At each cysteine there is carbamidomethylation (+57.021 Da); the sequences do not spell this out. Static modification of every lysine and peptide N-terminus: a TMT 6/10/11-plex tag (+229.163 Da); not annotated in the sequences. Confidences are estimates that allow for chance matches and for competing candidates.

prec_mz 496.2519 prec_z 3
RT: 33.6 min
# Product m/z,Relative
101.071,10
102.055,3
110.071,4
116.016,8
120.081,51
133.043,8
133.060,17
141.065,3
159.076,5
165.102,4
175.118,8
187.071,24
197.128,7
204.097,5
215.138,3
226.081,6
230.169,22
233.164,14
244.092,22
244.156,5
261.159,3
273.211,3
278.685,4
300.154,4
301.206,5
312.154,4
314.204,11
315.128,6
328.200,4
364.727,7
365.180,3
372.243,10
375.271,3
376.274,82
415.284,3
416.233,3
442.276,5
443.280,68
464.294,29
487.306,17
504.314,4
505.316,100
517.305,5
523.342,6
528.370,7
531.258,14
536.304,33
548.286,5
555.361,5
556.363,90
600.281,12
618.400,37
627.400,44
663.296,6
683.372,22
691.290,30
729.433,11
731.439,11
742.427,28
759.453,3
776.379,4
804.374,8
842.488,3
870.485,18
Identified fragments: immonium F at 120.081 | immonium C(cam) at 133.043 | whole tag at 230.169 | y1 at 376.274 | b2 at 416.233 | b3 at 531.258 | y2 at 536.304 | a4 at 663.296 | y3 at 683.372 | b4 at 691.290 | a5 at 776.379 | b5 at 804.374
Top candidate: DADCIFCK
Conf.: very high
Elemental formula: C58[13C]8H105N13[15N]2O19S2
Intensity explained: 28%
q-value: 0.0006
Protein match: HIT family protein (DQK91_03775, A0A6P1ZLZ5)
Location: 4-11
Residues the ladder does not order: D1-A2
Probably mixed in: AAAIADQLEK, charge 3, m/z 496.63; its peaks: b2 at 372.243 | b3 at 443.280 | y2 at 505.316 | b4 at 556.363 | y3 at 618.400 | b5 at 627.400 | b6 at 742.427 | b7 at 870.485

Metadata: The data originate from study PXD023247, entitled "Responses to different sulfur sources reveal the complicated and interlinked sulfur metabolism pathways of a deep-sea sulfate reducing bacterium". organism=Oceanidesulfovibrio marinus. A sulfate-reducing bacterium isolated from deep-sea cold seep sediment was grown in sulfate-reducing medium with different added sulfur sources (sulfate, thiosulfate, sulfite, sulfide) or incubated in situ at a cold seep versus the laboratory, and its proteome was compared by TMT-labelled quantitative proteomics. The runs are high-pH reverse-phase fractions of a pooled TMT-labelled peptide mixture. The sample: run type: fraction series; strain: CS1; material: cells. The proteins had been digested by trypsin. Spectra were acquired by HCD fragmentation; the instrument was Q Exactive Plus.